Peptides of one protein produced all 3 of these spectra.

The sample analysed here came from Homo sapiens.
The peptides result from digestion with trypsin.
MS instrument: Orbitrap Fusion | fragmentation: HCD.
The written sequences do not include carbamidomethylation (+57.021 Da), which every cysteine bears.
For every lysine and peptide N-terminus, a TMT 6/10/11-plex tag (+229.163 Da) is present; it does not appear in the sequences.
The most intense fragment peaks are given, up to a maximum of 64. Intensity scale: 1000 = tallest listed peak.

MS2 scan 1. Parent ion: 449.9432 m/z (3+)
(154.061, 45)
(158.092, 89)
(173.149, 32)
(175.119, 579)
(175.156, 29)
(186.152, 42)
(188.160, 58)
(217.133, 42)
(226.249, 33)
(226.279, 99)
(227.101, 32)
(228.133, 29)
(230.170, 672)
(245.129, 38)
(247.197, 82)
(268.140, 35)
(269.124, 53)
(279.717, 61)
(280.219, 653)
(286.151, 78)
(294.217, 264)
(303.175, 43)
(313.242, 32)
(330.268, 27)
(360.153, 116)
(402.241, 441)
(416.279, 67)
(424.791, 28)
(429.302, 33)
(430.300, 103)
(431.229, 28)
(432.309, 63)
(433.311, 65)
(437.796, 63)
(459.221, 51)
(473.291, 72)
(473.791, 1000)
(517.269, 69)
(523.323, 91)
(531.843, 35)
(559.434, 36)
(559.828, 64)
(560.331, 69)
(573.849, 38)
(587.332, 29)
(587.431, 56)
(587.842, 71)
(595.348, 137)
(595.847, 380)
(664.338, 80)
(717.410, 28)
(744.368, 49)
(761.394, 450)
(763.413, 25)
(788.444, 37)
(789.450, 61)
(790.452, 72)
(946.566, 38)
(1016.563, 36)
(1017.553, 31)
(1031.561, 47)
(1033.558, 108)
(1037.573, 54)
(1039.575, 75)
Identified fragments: 158.092 -> y1-NH3 | 175.119 -> y1 | 217.133 -> PF-CO internal | 228.133 -> VQ internal | 230.170 -> cleaved tag | 245.129 -> PF internal | 286.151 -> y2-NH3 | 294.217 -> b1++ | 303.175 -> y2 | 360.153 -> PFD internal | 402.241 -> y3 | 416.279 -> b3++ | 459.221 -> PFDV internal | 473.791 -> b4++ | 517.269 -> y4 | 523.323 -> b5++ | 559.434 -> a1 | 587.431 -> b1 | 664.338 -> y5 | 744.368 -> y6-NH3 | 761.394 -> y6 | 946.566 -> b4
Best match: KPFDVQR (confident, 99%)

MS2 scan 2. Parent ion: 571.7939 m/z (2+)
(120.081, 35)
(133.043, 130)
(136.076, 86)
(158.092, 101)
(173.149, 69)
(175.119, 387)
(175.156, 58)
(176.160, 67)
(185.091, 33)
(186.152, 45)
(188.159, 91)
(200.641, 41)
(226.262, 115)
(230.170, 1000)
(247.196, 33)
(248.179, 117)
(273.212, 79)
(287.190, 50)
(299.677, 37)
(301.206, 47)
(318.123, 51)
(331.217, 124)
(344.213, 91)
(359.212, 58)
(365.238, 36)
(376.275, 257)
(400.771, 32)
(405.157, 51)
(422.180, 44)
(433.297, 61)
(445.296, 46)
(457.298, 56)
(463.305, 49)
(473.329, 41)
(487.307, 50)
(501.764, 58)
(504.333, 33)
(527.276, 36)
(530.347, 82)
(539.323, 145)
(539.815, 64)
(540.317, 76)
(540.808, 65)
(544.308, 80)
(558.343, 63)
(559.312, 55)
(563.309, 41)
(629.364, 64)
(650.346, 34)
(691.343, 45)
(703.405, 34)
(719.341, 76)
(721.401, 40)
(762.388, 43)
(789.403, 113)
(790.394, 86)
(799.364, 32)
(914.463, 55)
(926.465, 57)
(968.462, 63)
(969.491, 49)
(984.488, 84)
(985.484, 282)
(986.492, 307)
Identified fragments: 133.043 -> C(cam) immonium | 136.076 -> Y immonium | 158.092 -> y1-NH3 | 175.119 -> y1 | 230.170 -> cleaved tag | 318.123 -> y2-NH3 | 344.213 -> b1 | 405.157 -> y3-NH3 | 422.180 -> y3 | 457.298 -> b2 | 530.347 -> a3 | 558.343 -> b3 | 703.405 -> b4-H2O | 721.401 -> b4 | 799.364 -> y6 | 968.462 -> b6
Best match: NLTYSCR (probable, 85%)

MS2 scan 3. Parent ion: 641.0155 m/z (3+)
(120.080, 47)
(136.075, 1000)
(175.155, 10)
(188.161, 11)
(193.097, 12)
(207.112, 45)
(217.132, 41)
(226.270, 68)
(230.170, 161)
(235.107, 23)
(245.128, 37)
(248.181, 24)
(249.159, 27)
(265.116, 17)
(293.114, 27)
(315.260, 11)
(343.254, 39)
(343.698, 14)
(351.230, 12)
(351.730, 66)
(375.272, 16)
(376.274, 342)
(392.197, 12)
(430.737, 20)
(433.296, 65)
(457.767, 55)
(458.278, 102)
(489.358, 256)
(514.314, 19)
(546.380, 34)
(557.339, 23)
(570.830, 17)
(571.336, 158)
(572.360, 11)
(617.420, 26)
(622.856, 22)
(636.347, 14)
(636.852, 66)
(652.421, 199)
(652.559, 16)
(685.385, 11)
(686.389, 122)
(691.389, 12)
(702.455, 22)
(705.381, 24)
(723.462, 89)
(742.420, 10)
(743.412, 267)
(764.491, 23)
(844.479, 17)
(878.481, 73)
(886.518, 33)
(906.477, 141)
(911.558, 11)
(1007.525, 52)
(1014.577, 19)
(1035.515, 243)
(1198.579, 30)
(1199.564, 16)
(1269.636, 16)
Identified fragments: 136.075 -> Y immonium | 207.112 -> YA-CO internal | 230.170 -> cleaved tag | 235.107 -> YA internal | 265.116 -> YE-CO internal | 293.114 -> YE internal | 315.260 -> a1 | 343.254 -> b1 | 376.274 -> y1 | 458.278 -> b2 | 489.358 -> y2 | 652.421 -> y3 | 686.389 -> b4 | 723.462 -> y4 | 743.412 -> b5 | 878.481 -> a6 | 886.518 -> y5 | 906.477 -> b6 | 1007.525 -> a7 | 1035.515 -> b7 | 1198.579 -> b8
Best match: LDIDGYEYAYLK (confident, 99%)

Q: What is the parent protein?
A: Nuclear receptor subfamily 2 group C member 2 (NR2C2, P49116).

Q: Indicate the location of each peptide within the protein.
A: NLTYSCR (148-154), KPFDVQR (192-198), LDIDGYEYAYLK (485-496).

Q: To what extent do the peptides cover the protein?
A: Sequence coverage is 4% (26 of 596 residues).